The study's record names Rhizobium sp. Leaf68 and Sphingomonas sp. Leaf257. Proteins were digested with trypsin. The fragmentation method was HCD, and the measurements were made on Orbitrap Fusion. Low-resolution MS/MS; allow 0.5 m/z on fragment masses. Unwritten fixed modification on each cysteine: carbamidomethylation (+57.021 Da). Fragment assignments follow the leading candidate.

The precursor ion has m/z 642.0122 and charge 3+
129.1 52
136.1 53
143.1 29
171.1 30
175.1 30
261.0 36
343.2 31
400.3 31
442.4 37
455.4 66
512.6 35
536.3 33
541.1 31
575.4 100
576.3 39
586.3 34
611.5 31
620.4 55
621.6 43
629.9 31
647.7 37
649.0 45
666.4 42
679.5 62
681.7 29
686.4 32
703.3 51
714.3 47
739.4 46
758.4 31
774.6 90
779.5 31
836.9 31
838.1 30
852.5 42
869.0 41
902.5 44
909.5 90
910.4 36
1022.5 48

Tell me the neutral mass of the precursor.
1923.015 Da. Working: subtract the proton mass 1.00728 from the m/z, then multiply by 3.

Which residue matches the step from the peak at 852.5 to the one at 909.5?
The interval measures 57.0 and matches glycine (G), residue mass 57.0.

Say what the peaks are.
y_1: 175.1
y_5: 575.4
y_6: 703.3
y_8: 902.5
b_3: 400.3
b_6: 739.4
b_7: 852.5
b_8: 909.5
b_8++: 455.4
b_9: 1022.5
b_11++: 611.5
y_5 iso1: 576.3
b_8 iso1: 910.4

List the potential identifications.
NERIPEIGLQAQGIETR
How sure: 0.99

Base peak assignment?
That's y_5 at m/z 575.4, in other words the last 5 residues (GIETR), charge 1+.

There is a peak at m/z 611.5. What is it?
Ion b_11++ is the peak at m/z 611.5: the first 11 residues (NERIPEIGLQA), charge 2+.

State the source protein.
Phosphoenolpyruvate carboxykinase (ATP) (pckA, A0ABU5LL47, Sphingomonas sanguinis), residues 2 to 18.

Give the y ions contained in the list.
y1, y5, y6 and y8.